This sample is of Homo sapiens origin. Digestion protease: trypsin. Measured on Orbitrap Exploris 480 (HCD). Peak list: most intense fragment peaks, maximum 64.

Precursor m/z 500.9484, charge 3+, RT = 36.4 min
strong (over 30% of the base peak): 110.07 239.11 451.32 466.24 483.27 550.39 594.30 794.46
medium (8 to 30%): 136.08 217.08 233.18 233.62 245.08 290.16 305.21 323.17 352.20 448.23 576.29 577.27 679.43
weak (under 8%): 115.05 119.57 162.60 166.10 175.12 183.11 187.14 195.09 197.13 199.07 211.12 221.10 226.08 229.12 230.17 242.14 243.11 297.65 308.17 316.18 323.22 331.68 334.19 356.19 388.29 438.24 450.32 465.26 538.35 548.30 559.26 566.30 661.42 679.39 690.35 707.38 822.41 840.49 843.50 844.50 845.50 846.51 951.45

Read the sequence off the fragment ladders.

The neutral mass calculated from the precursor m/z 500.9484 and charge 3+ is 1499.823 Da.

Series: y; read from: C-terminus; start: water plus a proton (19.018):
y1 451.32: +432.30 = K(+304.21)
y2 550.39: +99.07 = V
y3 679.43: +129.04 = E
y4 794.46: +115.03 = D
MH+ minus the last y ion: 706.37 = an open gap

b ions in order from the N-terminus, measured from a proton (1.007):
b2 239.11: +238.10 = perhaps H + T (order unknown)
b3 352.20: +113.09 = L/I
b4 466.24: +114.04 = N
b5 594.30: +128.06 = Q
b6 707.38: +113.08 = L/I
b7 822.41: +115.03 = D
b8 951.45: +129.04 = E
Final b -> MH+ less water: 531.37 = perhaps K(+304.21) + V (order unknown)

What the steps support is [gap 238.10]LNQLDEVK[+304.2071]; they leave the rest open. Each L may be isoleucine.

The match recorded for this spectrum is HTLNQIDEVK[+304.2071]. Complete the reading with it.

238.10 = HT (calculated 238.107)
Its calculated mass is 1499.827 Da, and the precursor gives 1499.823.

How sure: 0.99
Peak labels: 110.07 -> imm H, 211.12 -> a2, 217.08 -> internal-DE-CO, 221.10 -> b2-H2O, 229.12 -> internal-ID, 233.62 -> b4++, 239.11 -> b2, 243.11 -> internal-NQ, 245.08 -> internal-DE, 297.65 -> b5++, 305.21 -> cleaved tag, 334.19 -> b3-H2O, 352.20 -> b3, 356.19 -> internal-LNQ, 438.24 -> a4, 448.23 -> b4-H2O, 451.32 -> y1, 466.24 -> b4, 550.39 -> y2, 566.30 -> a5, 576.29 -> b5-H2O, 577.27 -> b5-NH3, 594.30 -> b5, 661.42 -> y3-H2O, 679.39 -> a6, 679.43 -> y3, 690.35 -> b6-NH3, 707.38 -> b6, 794.46 -> y4, 822.41 -> b7, 951.45 -> b8